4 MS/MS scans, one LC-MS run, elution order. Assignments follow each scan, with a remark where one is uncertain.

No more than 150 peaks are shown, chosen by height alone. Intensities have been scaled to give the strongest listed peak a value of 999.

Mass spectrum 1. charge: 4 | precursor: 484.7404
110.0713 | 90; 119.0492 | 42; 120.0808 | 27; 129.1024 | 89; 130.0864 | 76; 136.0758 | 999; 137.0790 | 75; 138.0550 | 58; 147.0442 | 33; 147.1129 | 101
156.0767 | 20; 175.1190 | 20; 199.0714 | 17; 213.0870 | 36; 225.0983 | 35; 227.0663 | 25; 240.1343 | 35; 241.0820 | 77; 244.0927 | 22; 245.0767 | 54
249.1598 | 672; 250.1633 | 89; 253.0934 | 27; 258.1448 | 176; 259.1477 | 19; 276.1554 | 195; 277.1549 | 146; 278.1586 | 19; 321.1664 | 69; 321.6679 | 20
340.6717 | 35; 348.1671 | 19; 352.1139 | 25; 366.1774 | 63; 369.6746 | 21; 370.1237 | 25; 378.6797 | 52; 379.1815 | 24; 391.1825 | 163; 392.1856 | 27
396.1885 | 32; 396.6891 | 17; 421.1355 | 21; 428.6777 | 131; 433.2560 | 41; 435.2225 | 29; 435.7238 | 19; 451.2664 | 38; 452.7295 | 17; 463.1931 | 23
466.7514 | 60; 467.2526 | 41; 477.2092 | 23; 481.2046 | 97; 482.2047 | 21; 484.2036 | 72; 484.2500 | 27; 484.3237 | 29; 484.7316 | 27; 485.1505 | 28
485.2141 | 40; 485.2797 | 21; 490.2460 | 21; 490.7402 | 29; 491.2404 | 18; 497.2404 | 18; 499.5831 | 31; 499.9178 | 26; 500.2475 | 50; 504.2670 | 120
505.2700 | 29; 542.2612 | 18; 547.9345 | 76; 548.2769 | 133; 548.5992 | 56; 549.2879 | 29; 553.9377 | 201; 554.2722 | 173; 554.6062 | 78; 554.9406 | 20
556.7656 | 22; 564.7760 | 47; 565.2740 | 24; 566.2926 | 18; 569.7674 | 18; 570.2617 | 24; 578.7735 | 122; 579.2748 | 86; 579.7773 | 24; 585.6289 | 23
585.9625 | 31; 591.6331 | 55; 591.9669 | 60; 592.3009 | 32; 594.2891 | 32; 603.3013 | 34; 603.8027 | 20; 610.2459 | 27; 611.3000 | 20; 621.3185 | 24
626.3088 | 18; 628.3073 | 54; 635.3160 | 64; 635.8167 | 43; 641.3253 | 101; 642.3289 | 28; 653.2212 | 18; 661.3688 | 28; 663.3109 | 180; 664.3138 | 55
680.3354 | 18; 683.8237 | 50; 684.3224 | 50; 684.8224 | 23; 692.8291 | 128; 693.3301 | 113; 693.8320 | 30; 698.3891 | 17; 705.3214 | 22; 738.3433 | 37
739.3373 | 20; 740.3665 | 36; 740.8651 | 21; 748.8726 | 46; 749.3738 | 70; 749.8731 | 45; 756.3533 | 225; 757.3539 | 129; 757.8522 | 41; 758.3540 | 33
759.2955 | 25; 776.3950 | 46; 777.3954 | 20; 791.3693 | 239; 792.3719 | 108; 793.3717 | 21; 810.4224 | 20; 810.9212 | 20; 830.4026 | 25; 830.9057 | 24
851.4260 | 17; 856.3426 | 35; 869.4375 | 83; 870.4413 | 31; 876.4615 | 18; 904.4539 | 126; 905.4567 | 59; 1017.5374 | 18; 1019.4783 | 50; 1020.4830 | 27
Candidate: YLYLRN[Deamidated]N[Deamidated]QIDHIDEK
Probability: 65%
Could also be: YLYLRN[Deamidated]NQ[Deamidated]IDHIDEK - 25%
Fragment annotation for the first candidate: 110.0713 imm H, 129.1024 y1-H2O, 130.0864 y1-NH3, 136.0758 imm Y, 137.0790 imm Y isotope, 147.1129 y1, 225.0983 internal DH-CO, 227.0663 internal DE-H2O, 244.0927 internal N[Deamidated]Q, 245.0767 internal DE, 249.1598 a2, 250.1633 a2 isotope, 253.0934 internal DH, 258.1448 y2-H2O, 259.1477 y2-H2O isotope, 276.1554 y2, 277.1549 b2, 278.1586 b2 isotope, 321.1664 y5(2+), 321.6679 y5(2+) isotope, 366.1774 internal IDH, 369.6746 y6-H2O(2+), 378.6797 y6(2+), 379.1815 y6(2+) isotope, 391.1825 y3, 392.1856 y3 isotope, 433.2560 internal YLR, 435.2225 y7(2+), 435.7238 y7(2+) isotope, 481.2046 internal DHID, 482.2047 internal DHID isotope, 490.2460 y8-H2O(2+), 490.7402 y8-NH3(2+), 491.2404 y8-NH3(2+) isotope, 499.5831 y12(3+), 499.9178 y12(3+) isotope, 500.2475 internal LRN[Deamidated]N[Deamidated], 504.2670 y4, 505.2700 y4 isotope, 553.9377 y13(3+), 554.2722 y13(3+) isotope, 554.6062 y13(3+) 2nd isotope, 554.9406 y13(3+) 3rd isotope, 556.7656 y9(2+), 591.6331 y14(3+), 591.9669 y14(3+) isotope, 592.3009 y14(3+) 2nd isotope, 641.3253 y5, 642.3289 y5 isotope, 738.3433 y6-H2O, 748.8726 y12(2+), 749.3738 y12(2+) isotope, 749.8731 y12(2+) 2nd isotope, 756.3533 y6, 757.3539 y6 isotope, 758.3540 y6 2nd isotope, 830.4026 y13(2+), 830.9057 y13(2+) isotope, 851.4260 y7-H2O, 869.4375 y7, 870.4413 y7 isotope

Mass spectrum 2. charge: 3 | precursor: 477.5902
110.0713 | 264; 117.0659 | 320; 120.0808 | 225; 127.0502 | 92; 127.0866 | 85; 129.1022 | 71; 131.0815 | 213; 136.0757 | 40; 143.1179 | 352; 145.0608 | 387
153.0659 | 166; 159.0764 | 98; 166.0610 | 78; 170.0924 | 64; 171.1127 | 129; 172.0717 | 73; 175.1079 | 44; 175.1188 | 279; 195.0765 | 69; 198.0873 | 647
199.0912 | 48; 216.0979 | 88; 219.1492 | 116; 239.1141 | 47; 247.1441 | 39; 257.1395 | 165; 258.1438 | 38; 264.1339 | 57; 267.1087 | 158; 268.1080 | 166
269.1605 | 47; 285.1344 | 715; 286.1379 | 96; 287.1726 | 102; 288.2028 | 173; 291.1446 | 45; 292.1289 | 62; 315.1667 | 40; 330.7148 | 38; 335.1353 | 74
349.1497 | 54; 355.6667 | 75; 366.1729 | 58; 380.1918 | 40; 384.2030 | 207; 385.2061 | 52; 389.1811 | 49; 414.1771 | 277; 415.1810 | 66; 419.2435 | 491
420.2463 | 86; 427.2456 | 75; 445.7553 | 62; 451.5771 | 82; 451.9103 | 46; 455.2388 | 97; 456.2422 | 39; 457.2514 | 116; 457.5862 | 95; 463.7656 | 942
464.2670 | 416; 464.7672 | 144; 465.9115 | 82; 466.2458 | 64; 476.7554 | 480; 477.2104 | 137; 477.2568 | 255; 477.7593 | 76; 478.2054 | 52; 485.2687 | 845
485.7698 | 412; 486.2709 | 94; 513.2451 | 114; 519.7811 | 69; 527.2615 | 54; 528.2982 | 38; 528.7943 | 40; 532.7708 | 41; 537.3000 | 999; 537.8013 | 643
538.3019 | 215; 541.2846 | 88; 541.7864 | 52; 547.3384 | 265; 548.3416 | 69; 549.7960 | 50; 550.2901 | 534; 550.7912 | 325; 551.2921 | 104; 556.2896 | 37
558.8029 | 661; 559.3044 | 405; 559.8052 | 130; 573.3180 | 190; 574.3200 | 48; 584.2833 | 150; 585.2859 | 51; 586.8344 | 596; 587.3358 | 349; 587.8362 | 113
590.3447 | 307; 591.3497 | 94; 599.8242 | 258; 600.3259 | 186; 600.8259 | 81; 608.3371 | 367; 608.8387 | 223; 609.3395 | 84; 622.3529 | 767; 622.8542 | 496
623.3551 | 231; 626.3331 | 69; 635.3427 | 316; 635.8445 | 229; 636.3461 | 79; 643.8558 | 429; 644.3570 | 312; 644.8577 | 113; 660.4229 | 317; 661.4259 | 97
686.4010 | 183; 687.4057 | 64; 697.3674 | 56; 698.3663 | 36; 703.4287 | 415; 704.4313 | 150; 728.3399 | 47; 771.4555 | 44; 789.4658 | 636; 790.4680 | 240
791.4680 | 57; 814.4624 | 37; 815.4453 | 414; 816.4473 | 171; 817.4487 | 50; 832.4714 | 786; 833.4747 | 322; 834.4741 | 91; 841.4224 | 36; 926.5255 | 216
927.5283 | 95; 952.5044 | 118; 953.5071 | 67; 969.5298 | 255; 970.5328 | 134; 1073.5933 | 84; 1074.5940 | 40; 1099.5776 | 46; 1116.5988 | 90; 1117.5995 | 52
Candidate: GSAVFHEIK[Carbamyl]MLR
Probability: 90%
Mass error: -0.9 ppm | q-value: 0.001
Fragment annotation: 110.0713 imm H, 117.0659 a2, 120.0808 imm F, 127.0502 b2-H2O, 131.0815 internal SA-CO, 143.1179 internal AV-CO, 145.0608 b2, 159.0764 internal SA, 171.1127 internal AV, 175.1188 y1, 198.0873 b3-H2O, 199.0912 b3-H2O isotope, 216.0979 b3, 219.1492 internal VF-CO, 239.1141 internal HE-CO, 247.1441 internal VF, 257.1395 internal FH-CO, 258.1438 internal SAV, 267.1087 internal HE, 285.1344 internal FH, 286.1379 internal FH isotope, 287.1726 a4, 288.2028 y2, 291.1446 b6-H2O(2+), 315.1667 b4, 355.6667 b7-H2O(2+), 380.1918 internal HEI, 384.2030 internal VFH, 385.2061 internal VFH isotope, 414.1771 internal FHE, 415.1810 internal FHE isotope, 419.2435 y3, 420.2463 y3 isotope, 455.2388 internal AVFH, 456.2422 internal AVFH isotope, 485.2687 y7(2+), 485.7698 y7(2+) isotope, 486.2709 y7(2+) 2nd isotope, 513.2451 internal VFHE, 527.2615 internal FHEI, 549.7960 y8-H2O(2+), 550.2901 y8-NH3(2+), 550.7912 y8-NH3(2+) isotope, 551.2921 internal HEIK[Carbamyl], 558.8029 y8(2+), 559.3044 y8(2+) isotope, 559.8052 y8(2+) 2nd isotope, 573.3180 y4-NH3, 574.3200 y4-NH3 isotope, 590.3447 y4, 591.3497 y4 isotope, 599.8242 y9-NH3(2+), 600.3259 y9-NH3(2+) isotope, 600.8259 y9-NH3(2+) 2nd isotope, 608.3371 y9(2+), 608.8387 y9(2+) isotope, 609.3395 y9(2+) 2nd isotope, 635.3427 y10-NH3(2+), 635.8445 y10-NH3(2+) isotope, 636.3461 y10-NH3(2+) 2nd isotope, 643.8558 y10(2+), 644.3570 y10(2+) isotope, 644.8577 y10(2+) 2nd isotope, 686.4010 y5-NH3, 687.4057 y5-NH3 isotope, 703.4287 y5, 704.4313 y5 isotope, 728.3399 b7, 814.4624 y6-H2O, 815.4453 y6-NH3, 816.4473 y6-NH3 isotope, 817.4487 y6-NH3 2nd isotope, 832.4714 y6, 833.4747 y6 isotope, 834.4741 y6 2nd isotope, 841.4224 b8, 952.5044 y7-NH3, 953.5071 y7-NH3 isotope, 969.5298 y7, 970.5328 y7 isotope, 1099.5776 y8-NH3, 1116.5988 y8, 1117.5995 y8 isotope

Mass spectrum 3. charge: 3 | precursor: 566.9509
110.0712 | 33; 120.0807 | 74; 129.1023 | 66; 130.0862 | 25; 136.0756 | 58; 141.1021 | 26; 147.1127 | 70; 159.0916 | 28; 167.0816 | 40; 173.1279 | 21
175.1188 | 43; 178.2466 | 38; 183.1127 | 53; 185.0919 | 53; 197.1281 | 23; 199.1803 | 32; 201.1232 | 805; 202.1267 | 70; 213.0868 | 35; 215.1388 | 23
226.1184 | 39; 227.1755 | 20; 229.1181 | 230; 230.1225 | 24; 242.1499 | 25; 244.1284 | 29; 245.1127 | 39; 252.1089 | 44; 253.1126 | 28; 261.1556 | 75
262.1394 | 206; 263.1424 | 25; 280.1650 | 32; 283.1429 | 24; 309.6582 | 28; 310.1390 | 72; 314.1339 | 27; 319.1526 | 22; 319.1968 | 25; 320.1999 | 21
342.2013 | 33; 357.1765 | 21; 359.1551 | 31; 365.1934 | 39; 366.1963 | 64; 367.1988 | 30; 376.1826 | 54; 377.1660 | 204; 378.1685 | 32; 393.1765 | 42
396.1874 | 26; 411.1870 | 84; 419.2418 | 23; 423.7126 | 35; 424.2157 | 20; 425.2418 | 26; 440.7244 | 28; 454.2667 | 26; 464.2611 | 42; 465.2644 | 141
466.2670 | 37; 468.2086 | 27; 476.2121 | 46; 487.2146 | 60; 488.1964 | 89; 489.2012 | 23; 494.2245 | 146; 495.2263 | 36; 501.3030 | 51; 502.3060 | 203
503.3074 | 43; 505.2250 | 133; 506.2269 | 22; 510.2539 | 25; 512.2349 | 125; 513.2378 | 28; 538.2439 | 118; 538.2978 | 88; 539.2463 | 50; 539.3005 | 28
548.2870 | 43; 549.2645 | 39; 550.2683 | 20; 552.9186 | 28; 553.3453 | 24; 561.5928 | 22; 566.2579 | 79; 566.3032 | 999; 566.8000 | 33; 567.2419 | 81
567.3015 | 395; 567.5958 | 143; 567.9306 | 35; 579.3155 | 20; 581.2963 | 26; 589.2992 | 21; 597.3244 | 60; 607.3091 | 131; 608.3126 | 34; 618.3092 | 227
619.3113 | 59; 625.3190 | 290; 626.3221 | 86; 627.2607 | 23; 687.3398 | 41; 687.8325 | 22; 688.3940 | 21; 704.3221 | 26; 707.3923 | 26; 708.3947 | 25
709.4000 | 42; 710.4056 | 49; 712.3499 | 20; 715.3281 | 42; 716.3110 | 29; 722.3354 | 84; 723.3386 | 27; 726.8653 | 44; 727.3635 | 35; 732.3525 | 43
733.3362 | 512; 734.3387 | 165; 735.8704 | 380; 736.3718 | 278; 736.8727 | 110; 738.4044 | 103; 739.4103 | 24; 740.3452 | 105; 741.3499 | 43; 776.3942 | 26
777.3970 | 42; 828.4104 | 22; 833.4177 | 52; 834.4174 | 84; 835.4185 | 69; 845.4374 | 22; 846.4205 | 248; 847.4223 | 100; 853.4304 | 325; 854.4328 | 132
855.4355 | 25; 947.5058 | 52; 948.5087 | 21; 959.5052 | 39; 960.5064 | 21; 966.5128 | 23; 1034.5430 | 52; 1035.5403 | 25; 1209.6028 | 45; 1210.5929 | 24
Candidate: DLPPDTTLLDLQN[Deamidated]N[Deamidated]K
Probability: 90%
Could also be: DLPPDTTLLDLQ[Deamidated]NN[Deamidated]K - 5%
Mass error: -3.0 ppm | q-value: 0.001
Fragment annotation for the first candidate: 129.1023 y1-H2O, 130.0862 y1-NH3, 147.1127 y1, 185.0919 internal PD-CO, 197.1281 internal TL-H2O, 199.1803 internal LL-CO, 201.1232 a2, 202.1267 a2 isotope, 213.0868 internal PD, 215.1388 internal TL, 227.1755 internal LL, 229.1181 b2, 230.1225 b2 isotope, 242.1499 internal LQ, 244.1284 y2-H2O, 245.1127 y2-NH3, 262.1394 y2, 263.1424 y2 isotope, 309.6582 y5(2+), 310.1390 internal PPD, 314.1339 internal PDT, 342.2013 internal LLD, 357.1765 internal DLQ, 359.1551 y3-H2O, 377.1660 y3, 378.1685 y3 isotope, 411.1870 internal PPDT, 423.7126 y7(2+), 424.2157 y7(2+) isotope, 487.2146 y4-H2O, 488.1964 y4-NH3, 489.2012 y4-NH3 isotope, 505.2250 y4, 506.2269 y4 isotope, 512.2349 internal PPDTT, 513.2378 internal PPDTT isotope, 618.3092 y5, 619.3113 y5 isotope, 625.3190 internal PPDTTL, 626.3221 internal PPDTTL isotope, 687.3398 y12(2+), 712.3499 a7, 715.3281 y6-H2O, 716.3110 y6-NH3, 722.3354 b7-H2O, 723.3386 b7-H2O isotope, 726.8653 y13-H2O(2+), 727.3635 y13-H2O(2+) isotope, 733.3362 y6, 734.3387 y6 isotope, 735.8704 y13(2+), 736.3718 y13(2+) isotope, 736.8727 y13(2+) 2nd isotope, 740.3452 b7, 741.3499 b7 isotope, 828.4104 y7-H2O, 846.4205 y7, 847.4223 y7 isotope, 853.4304 b8, 854.4328 b8 isotope, 855.4355 b8 2nd isotope, 959.5052 y8, 960.5064 y8 isotope, 966.5128 b9

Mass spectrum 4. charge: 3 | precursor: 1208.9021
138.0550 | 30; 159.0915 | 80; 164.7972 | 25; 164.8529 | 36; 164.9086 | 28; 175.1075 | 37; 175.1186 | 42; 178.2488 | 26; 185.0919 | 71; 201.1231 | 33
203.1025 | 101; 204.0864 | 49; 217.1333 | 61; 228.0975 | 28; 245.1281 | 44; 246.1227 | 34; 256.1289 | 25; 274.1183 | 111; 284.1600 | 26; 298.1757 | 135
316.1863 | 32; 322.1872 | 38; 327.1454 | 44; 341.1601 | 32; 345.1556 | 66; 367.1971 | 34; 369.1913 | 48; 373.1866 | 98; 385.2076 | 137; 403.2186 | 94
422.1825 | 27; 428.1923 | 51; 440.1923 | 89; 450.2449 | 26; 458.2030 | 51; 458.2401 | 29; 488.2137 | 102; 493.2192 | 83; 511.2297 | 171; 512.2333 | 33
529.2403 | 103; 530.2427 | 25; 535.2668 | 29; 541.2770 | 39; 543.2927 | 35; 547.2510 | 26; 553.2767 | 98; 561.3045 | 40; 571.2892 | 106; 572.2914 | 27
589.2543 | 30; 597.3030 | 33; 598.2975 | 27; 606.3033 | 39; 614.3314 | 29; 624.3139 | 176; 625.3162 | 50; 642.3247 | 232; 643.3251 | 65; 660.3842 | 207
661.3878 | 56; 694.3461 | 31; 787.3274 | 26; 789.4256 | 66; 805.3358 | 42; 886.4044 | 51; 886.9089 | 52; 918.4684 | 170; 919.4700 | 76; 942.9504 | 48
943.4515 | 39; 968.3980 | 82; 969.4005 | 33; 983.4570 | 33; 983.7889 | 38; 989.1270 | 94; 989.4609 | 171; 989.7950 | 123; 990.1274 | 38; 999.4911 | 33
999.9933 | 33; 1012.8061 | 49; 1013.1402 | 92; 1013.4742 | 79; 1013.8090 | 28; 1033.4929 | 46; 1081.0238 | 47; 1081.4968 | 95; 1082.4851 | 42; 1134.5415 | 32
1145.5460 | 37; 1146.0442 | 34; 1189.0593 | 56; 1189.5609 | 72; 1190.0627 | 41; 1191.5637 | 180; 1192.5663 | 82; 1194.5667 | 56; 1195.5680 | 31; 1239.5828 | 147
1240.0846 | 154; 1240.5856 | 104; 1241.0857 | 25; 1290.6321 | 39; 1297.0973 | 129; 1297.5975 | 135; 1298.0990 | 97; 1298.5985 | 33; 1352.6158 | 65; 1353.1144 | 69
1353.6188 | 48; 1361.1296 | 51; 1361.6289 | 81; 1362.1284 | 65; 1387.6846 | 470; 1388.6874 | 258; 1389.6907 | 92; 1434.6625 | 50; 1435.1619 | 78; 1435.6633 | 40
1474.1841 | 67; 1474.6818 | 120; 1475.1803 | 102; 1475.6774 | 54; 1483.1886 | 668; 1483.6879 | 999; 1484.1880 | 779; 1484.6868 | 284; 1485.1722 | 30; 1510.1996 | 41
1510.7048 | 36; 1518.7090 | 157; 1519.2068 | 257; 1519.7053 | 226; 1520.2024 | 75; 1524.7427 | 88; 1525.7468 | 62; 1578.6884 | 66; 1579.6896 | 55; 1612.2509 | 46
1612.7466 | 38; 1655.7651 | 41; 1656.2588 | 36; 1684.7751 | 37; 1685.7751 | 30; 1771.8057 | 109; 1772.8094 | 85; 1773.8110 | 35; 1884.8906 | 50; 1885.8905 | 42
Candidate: TTISWAPFQDTSEYIISC[Carbamidomethyl]HPVGTDEEPLQFR
Probability: 99%
Mass error: -0.9 ppm | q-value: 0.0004
Fragment annotation: 159.0915 imm W, 175.1075 a2, 175.1186 y1, 185.0919 b2-H2O, 201.1231 internal IS, 203.1025 b2, 217.1333 internal PF-CO, 245.1281 internal PF, 246.1227 internal SW-CO, 274.1183 internal SW, 298.1757 b3-H2O, 316.1863 b3, 322.1872 y2, 327.1454 internal SWA-H2O, 345.1556 internal SWA, 373.1866 internal PFQ, 385.2076 b4-H2O, 403.2186 b4, 450.2449 y3, 458.2401 internal ISWA, 488.2137 internal PFQD, 571.2892 b5-H2O, 572.2914 b5-H2O isotope, 642.3247 b6-H2O, 643.3251 b6-H2O isotope, 660.3842 y5, 661.3878 y5 isotope, 694.3461 y12(2+), 789.4256 y6, 886.4044 y15(2+), 886.9089 y15(2+) isotope, 918.4684 y7, 919.4700 y7 isotope, 942.9504 y16(2+), 943.4515 y16(2+) isotope, 999.4911 y17(2+), 999.9933 y17(2+) isotope, 1033.4929 y8, 1081.0238 y18(2+), 1134.5415 y9, 1145.5460 y19(2+), 1146.0442 y19(2+) isotope, 1189.0593 y20(2+), 1189.5609 y20(2+) isotope, 1190.0627 y20(2+) 2nd isotope, 1191.5637 y10, 1192.5663 y10 isotope, 1239.5828 y21(2+), 1240.0846 y21(2+) isotope, 1240.5856 y21(2+) 2nd isotope, 1241.0857 y21(2+) 3rd isotope, 1290.6321 y11, 1297.0973 y22(2+), 1297.5975 y22(2+) isotope, 1298.0990 y22(2+) 2nd isotope, 1298.5985 y22(2+) 3rd isotope, 1352.6158 y23-NH3(2+), 1353.1144 y23-NH3(2+) isotope, 1353.6188 y23-NH3(2+) 2nd isotope, 1361.1296 y23(2+), 1361.6289 y23(2+) isotope, 1362.1284 y23(2+) 2nd isotope, 1387.6846 y12, 1388.6874 y12 isotope, 1389.6907 y12 2nd isotope, 1434.6625 y24(2+), 1435.1619 y24(2+) isotope, 1435.6633 y24(2+) 2nd isotope, 1518.7090 y26(2+), 1519.2068 y26(2+) isotope, 1519.7053 y26(2+) 2nd isotope, 1520.2024 y26(2+) 3rd isotope, 1524.7427 y13, 1525.7468 y13 isotope, 1684.7751 y14, 1685.7751 y14 isotope, 1771.8057 y15, 1772.8094 y15 isotope, 1773.8110 y15 2nd isotope, 1884.8906 y16, 1885.8905 y16 isotope

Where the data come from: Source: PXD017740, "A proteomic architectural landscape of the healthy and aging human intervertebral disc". The material is from Homo sapiens. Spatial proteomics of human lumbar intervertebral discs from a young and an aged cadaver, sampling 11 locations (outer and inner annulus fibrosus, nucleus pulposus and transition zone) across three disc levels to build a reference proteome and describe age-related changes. Sample conditions: material: intervertebral disc; extract: 4M guanidine hydrochloride extract, tryptic peptides; fraction: high pH reversed-phase fraction 2. Digestion of the proteins employed trypsin. Recorded with HCD fragmentation (instrument: Orbitrap Fusion Lumos).